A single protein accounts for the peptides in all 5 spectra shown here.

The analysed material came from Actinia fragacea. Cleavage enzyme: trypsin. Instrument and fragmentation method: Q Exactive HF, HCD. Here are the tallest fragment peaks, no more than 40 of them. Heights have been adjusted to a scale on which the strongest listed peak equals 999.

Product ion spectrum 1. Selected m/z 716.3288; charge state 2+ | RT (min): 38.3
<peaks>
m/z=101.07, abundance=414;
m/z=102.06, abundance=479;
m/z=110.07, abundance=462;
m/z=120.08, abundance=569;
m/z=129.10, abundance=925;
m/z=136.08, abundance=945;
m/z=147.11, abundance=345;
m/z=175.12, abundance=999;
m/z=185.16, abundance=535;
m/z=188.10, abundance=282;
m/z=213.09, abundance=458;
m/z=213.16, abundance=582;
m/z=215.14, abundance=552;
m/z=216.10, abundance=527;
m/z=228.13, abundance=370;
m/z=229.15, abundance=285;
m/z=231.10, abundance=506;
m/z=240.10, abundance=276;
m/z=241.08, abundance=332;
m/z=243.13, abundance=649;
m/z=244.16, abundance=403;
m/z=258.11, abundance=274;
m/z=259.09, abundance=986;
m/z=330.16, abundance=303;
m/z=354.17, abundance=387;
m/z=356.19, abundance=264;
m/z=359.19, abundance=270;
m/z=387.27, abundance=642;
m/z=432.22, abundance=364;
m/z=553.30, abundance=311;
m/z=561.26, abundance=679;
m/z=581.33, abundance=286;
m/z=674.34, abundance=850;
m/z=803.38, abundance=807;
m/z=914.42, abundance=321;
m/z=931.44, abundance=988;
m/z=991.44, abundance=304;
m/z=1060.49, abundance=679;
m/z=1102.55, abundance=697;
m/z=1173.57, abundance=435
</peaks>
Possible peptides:
  EELEQELEQER	0.99
Ion assignments: 101.07 [immonium Q]; 102.06 [a1+]; 175.12 [y1+]; 215.14 [int(EL-CO)]; 231.10 [a2+]; 240.10 [int(EQ-H2O)]; 241.08 [b2-H2O+]; 243.13 [int(EL)]; 258.11 [int(EQ)]; 259.09 [b2+]; 354.17 [b3-H2O+]; 432.22 [y3+]; 561.26 [y4+]; 674.34 [y5+]; 803.38 [y6+]; 914.42 [y7-NH3+]; 931.44 [y7+]; 1060.49 [y8+]; 1173.57 [y9+]

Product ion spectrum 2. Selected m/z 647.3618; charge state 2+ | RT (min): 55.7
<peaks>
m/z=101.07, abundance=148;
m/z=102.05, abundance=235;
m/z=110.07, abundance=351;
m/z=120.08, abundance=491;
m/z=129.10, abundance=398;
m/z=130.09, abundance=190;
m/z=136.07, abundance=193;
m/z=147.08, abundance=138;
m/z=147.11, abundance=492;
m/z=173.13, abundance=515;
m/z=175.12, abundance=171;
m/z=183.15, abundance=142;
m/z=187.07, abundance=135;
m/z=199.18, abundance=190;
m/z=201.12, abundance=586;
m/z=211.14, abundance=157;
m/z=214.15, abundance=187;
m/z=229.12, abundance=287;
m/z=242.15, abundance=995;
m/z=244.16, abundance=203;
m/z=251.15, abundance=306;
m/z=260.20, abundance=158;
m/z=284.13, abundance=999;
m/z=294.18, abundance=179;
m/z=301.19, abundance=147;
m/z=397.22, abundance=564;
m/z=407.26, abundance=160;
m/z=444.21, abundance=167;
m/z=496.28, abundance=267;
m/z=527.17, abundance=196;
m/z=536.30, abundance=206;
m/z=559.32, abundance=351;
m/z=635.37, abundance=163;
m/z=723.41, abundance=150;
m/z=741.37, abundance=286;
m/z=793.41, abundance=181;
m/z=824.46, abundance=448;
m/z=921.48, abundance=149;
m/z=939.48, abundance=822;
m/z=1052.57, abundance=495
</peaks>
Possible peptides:
  AGIIDTNLVLHQ	0.99
Ion assignments: 101.07 [a2+]; 110.07 [immonium H]; 147.08 [y1+]; 201.12 [int(ID-CO)]; 214.15 [a3+]; 229.12 [int(ID)]; 242.15 [b3+]; 251.15 [int(LH)]; 284.13 [y2+]; 397.22 [y3+]; 444.21 [int(IDTN)]; 496.28 [y4+]; 723.41 [y6+]; 824.46 [y7+]; 921.48 [y8-H2O+]; 939.48 [y8+]; 1052.57 [y9+]

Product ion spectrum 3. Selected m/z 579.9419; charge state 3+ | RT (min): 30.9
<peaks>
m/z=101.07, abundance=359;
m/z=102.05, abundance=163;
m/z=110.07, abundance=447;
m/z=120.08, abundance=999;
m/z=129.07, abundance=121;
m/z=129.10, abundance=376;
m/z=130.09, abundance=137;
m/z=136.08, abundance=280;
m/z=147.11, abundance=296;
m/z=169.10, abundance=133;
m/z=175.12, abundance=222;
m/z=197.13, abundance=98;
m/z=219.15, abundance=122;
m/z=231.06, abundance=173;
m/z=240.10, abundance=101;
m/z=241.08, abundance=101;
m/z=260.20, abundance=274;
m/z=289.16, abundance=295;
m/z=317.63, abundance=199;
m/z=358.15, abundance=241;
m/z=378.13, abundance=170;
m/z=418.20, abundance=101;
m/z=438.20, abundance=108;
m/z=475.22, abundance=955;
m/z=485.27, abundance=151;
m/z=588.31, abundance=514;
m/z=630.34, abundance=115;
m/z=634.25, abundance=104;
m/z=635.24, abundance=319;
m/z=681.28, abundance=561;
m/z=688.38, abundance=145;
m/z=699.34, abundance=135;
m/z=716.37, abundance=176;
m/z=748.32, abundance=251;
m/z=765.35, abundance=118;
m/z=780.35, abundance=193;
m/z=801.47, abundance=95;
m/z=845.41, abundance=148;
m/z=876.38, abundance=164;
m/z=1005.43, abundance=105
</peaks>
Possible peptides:
  QGDVHDLQEQLGEGGR	0.99
Ion assignments: 101.07 [a1+]; 102.05 [immonium E]; 110.07 [immonium H]; 175.12 [y1+]; 289.16 [y3+]; 317.63 [b6-H2O++]; 418.20 [y4+]; 438.20 [b8-H2O++]; 475.22 [y5+]; 588.31 [y6+]; 634.25 [b6-H2O+]; 635.24 [b6-NH3+]; 699.34 [y7-NH3+]; 716.37 [y7+]; 748.32 [b7-NH3+]; 765.35 [b7+]; 845.41 [y8+]; 876.38 [b8-NH3+]; 1005.43 [b9-NH3+]

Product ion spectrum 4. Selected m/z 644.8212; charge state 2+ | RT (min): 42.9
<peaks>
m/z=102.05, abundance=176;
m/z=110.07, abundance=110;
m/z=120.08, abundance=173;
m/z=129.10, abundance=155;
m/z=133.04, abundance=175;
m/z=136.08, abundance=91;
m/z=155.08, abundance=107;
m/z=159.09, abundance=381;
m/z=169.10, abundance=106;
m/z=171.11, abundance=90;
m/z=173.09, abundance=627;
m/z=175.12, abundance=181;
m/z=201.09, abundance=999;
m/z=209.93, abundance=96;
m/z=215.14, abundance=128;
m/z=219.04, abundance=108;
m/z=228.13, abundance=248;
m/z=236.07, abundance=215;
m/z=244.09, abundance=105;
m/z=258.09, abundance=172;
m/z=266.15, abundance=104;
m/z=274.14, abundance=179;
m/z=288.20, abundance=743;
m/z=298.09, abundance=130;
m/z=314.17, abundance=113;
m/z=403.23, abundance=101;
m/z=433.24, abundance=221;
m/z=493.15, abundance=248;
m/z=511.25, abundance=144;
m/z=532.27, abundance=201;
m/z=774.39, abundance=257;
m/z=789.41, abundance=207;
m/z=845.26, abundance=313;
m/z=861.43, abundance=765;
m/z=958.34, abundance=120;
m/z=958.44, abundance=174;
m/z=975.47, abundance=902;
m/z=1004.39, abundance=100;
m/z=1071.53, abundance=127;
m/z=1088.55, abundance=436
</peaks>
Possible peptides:
  AELNSELEDLR	0.99
Ion assignments: 102.05 [immonium E]; 173.09 [a2+]; 175.12 [y1+]; 201.09 [b2+]; 228.13 [int(LN)]; 288.20 [y2+]; 314.17 [b3+]; 403.23 [y3+]; 532.27 [y4+]; 774.39 [y6+]; 861.43 [y7+]; 958.44 [y8-NH3+]; 975.47 [y8+]; 1071.53 [y9-NH3+]; 1088.55 [y9+]

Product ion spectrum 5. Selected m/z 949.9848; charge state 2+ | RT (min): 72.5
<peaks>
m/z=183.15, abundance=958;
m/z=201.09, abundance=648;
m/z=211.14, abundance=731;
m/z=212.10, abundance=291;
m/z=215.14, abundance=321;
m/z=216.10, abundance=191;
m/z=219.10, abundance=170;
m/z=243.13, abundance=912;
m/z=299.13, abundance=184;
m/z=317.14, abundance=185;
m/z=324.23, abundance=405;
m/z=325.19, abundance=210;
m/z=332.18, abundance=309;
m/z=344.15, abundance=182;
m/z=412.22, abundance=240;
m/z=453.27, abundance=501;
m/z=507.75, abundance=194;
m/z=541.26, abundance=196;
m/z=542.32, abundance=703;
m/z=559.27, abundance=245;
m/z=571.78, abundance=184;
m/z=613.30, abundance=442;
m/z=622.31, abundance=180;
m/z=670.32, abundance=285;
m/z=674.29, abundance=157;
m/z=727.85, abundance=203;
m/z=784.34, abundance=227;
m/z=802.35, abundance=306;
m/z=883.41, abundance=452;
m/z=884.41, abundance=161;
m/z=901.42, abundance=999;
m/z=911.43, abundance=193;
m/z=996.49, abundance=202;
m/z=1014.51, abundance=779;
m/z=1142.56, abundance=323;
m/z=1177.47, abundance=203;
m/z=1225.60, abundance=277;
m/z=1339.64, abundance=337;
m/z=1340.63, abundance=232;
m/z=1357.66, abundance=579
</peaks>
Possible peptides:
  TGGTLEDQVIQTNPILEA	0.99
Ion assignments: 183.15 [int(PI-CO)]; 201.09 [y2-H2O+]; 211.14 [int(PI)]; 212.10 [int(NP)]; 215.14 [int(TL)]; 216.10 [b3+]; 219.10 [y2+]; 243.13 [int(LE)]; 299.13 [b4-H2O+]; 317.14 [b4+]; 324.23 [int(PIL)]; 325.19 [int(NPI)]; 332.18 [y3+]; 344.15 [int(QTN)]; 412.22 [b5-H2O+]; 453.27 [int(PILE)]; 541.26 [b6-H2O+]; 542.32 [y5+]; 559.27 [b6+]; 674.29 [b7+]; 784.34 [b8-H2O+]; 802.35 [b8+]; 883.41 [b9-H2O+]; 901.42 [b9+]; 996.49 [b10-H2O+]; 1014.51 [b10+]; 1142.56 [b11+]; 1225.60 [b12-H2O+]; 1339.64 [b13-H2O+]; 1340.63 [b13-NH3+]; 1357.66 [b13+]

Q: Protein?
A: Myosin heavy chain, striated muscle-like isoform X1 (LOC116299520, A0A6P8IE54, Actinia tenebrosa).